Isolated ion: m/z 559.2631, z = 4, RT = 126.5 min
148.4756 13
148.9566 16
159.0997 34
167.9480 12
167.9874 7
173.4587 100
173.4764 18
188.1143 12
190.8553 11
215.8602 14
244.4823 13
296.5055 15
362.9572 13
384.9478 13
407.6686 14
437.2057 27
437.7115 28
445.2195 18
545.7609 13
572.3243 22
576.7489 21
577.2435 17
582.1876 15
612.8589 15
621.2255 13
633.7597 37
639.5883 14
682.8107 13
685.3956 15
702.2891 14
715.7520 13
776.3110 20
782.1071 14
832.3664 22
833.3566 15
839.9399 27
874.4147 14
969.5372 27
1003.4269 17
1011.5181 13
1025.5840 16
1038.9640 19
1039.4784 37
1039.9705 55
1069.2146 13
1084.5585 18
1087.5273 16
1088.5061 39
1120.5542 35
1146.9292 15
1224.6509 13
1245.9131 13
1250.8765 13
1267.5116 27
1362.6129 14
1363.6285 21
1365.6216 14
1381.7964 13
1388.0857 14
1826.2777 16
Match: NVMIPIFHDM[Oxidation]MDWEQRR
Match confidence: 65%
Runners-up: NVMIPIFHDMM[Oxidation]DWEQRR 30%
Too few site-determining ions to place the modification firmly.
Protein: Dedicator of cytokinesis protein 4 (Dock4, P59764); Location: 1083-1099
Peak labels for the first candidate: z1 at 159.0997 | z6++ at 437.2057 | z6++ isotope at 437.7115 | c5 at 572.3243 | z9++ at 633.7597 | c6 at 685.3956 | z10++ at 702.2891 | c13++ at 832.3664 | z6+H at 874.4147 | c8 at 969.5372 | c16++ at 1038.9640 | c9 at 1084.5585 | z9+H at 1267.5116 | c11 at 1362.6129

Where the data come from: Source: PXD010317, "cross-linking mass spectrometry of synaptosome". The material is from Mus musculus. Synaptosomes/microsomes isolated by sucrose-gradient centrifugation, cross-linked with 1 mM DSSO, reduced, alkylated, Lys-C/trypsin digested, SCX fractionated; C18 reversed-phase LC on Orbitrap with CID-MS2-MS3-ETD-MS2 acquisition. Sample conditions: run type: fraction series; strain: C57BL/6; material: hippocampus; extract: synaptosome fraction; treatment: DSSO cross-linking; fraction: SCX fraction 19. Proteolysis: trypsin. Acquired on LTQ Orbitrap Elite with ETD.